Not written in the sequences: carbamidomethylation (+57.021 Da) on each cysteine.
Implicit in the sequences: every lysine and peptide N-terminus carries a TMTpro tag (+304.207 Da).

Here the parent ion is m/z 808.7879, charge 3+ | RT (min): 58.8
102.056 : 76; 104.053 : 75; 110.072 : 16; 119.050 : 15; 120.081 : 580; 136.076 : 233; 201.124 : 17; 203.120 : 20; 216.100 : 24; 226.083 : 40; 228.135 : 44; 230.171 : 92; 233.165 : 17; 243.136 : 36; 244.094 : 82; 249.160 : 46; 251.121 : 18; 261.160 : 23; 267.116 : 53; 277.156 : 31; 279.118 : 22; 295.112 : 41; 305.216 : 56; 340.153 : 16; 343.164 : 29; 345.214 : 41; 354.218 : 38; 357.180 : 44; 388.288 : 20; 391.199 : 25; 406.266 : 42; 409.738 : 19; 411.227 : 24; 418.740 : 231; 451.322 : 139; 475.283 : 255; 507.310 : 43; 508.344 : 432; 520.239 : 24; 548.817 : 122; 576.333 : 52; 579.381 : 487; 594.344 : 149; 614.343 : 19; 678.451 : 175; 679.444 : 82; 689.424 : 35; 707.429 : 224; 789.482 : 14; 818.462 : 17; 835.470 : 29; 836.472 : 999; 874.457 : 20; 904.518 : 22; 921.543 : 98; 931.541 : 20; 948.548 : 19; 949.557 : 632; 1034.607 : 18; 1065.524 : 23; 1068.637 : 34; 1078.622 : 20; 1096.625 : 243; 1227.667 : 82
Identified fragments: 451.322 (y1 +K), 508.344 (y2 +G), 579.381 (y3 +A), 678.451 (y4 +V), 921.543 (y6 +NE), 406.266 (b1 +T), 507.310 (b2 +T), 594.344 (b3 +S), 707.429 (b4 +L), 836.472 (b5 +E), 949.557 (b6 +L), 1096.625 (b7 +F), 1227.667 (b8 +M), 789.482 (y5-H2O), 904.518 (y6-NH3), 576.333 (b3-H2O), 689.424 (b4-H2O), 818.462 (b5-H2O), 931.541 (b6-H2O), 1078.622 (b7-H2O), 1068.637 (a7), 201.124 (internal SL), 216.100 (internal NE-CO), 226.083 (internal NE-H2O), 228.135 (internal LN), 233.165 (internal LF-CO), 243.136 (internal LE), 244.094 (internal NE), 249.160 (internal YL-CO), 251.121 (internal FM-CO), 261.160 (internal LF), 267.116 (internal MY-CO), 277.156 (internal YL), 279.118 (internal FM), 295.112 (internal MY), 343.164 (internal NEV), 357.180 (internal LNE), 391.199 (internal YLN), 520.239 (internal YLNE), 102.056 (immonium E), 104.053 (immonium M), 120.081 (immonium F), 136.076 (immonium Y), 305.216 (cleaved tag)
Proposed peptide: TTSLELFMYLNEVAGK
Estimated probability: 0.99
Also possible: n/a
Elemental formula: C98[13C]14H180N20[15N]4O32S
Monoisotopic mass: 2423.3267 Da
Mass error: +6.2 ppm
Share of listed intensity explained: 83%
Cleavages seen: 13 of 15
Precursor neutral mass: 2423.342 Da
Stretches of unproven order: Y9-L10, N11-E12

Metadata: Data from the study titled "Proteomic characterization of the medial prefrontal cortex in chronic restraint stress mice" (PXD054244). The sample derives from Mus musculus. The sample: material: medial prefrontal cortex. The digestion used trypsin. The spectra were recorded on Orbitrap Fusion Lumos.